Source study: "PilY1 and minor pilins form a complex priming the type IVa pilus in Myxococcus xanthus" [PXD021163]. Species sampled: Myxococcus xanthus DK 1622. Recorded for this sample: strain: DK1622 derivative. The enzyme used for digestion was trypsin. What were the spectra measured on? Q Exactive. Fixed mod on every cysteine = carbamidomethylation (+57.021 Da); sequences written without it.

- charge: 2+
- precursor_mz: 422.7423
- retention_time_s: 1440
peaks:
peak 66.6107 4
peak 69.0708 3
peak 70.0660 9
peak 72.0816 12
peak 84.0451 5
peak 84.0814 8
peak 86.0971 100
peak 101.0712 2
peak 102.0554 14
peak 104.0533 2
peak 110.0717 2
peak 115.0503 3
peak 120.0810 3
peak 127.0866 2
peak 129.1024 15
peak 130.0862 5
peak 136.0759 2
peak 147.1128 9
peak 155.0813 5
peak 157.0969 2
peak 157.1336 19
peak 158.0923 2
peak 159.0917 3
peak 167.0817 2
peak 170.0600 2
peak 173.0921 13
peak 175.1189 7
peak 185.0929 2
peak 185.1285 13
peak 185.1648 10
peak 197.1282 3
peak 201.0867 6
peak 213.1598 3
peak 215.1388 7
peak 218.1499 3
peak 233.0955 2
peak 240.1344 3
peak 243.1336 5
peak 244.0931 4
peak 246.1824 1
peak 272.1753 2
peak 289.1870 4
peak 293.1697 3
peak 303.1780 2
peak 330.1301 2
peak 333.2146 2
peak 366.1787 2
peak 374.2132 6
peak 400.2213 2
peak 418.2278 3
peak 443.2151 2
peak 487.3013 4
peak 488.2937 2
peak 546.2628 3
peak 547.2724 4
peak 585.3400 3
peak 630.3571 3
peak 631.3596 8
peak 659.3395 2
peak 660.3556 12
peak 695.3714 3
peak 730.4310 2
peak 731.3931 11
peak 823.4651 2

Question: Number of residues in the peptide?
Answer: Peptide length = 8 residues.

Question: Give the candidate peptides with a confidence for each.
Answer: IALEEAAK
ID confidence: 99%
Not ruled out: none close

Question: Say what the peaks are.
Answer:
ion	m/z
imm(L/I)	86.0971
a2	157.1336
y1-H2O	129.1024
imm(E)	102.0554
b2	185.1285
internal-EA-CO	173.0921
y6	660.3556
y7	731.3931
y1	147.1128
imm(K-NH3)	84.0814
internal-LE-CO	215.1388
internal-EA	201.0867
internal-LE	243.1336
y1-NH3	130.0862
imm(E-H2O)	84.0451
y3	289.1870
y5	547.2724
y4	418.2278
y2	218.1499
internal-EEA	330.1301
internal-ALEE	443.2151
y4-H2O	400.2213

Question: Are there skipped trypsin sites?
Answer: No site was missed.

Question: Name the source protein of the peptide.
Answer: Riboflavin biosynthesis protein RibD (ribD, Q1D347), residues 34 to 41.

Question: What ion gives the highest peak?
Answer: m/z 86.0971 represents imm(L/I), namely the immonium ion of leucine or isoleucine.